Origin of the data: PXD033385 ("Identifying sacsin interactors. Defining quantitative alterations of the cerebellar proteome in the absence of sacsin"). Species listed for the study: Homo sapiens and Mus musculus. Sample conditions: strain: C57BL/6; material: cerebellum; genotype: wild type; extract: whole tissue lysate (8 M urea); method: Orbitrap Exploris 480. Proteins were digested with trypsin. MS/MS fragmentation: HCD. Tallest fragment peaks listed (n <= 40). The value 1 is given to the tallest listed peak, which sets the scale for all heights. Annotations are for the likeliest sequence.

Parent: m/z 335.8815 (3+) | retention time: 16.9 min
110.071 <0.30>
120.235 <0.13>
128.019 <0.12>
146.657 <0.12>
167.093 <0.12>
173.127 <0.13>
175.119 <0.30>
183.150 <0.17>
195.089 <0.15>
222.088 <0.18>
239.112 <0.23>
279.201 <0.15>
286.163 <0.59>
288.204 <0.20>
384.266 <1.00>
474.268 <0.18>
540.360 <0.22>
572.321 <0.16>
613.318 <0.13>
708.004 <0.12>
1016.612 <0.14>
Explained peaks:
ion	m/z
y(1)	175.119
y(4)++	279.201
y(6)++	384.266
b(2)	239.112
y(4)-NH3	540.360
imm(H)	110.071
Assignment: THPLLIRR
Confidence: 85%
Other contenders: THPLLLRR (5%)
Leucine and isoleucine cannot be told apart here.
Precursor error: -1.6 ppm; Residues whose order the peaks leave open: T1-H2, P3-L4, L5-R7